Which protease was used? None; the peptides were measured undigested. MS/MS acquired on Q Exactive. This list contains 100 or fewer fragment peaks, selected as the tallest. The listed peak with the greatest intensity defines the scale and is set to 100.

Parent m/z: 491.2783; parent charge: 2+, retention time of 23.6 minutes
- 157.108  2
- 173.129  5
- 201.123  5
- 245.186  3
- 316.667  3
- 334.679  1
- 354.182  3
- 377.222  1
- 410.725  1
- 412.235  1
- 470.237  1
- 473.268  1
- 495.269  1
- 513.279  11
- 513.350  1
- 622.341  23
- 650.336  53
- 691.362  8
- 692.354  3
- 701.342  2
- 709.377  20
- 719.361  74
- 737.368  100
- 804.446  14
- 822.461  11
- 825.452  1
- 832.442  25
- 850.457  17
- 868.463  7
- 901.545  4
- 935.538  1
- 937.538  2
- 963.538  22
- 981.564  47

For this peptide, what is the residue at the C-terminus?
That is leucine or isoleucine (L/I).

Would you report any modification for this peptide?
No, there is none to report.

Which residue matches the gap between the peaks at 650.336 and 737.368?
The difference is 87.032, which corresponds to serine (S), residue mass 87.032.

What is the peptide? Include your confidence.
RPATSHSLL
Certainty: fairly confident, 95%

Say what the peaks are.
173.129 internal-SL-CO | 201.123 internal-SL | 245.186 y2 | 316.667 b6-H2O(2+) | 495.269 b5-H2O | 513.279 b5 | 622.341 a6 | 650.336 b6 | 709.377 a7 | 719.361 b7-H2O | 737.368 b7 | 822.461 a8 | 825.452 y8 | 832.442 b8-H2O | 850.457 b8

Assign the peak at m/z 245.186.
That peak, m/z 245.186, is y2: the last 2 residues (LL), charge 1+.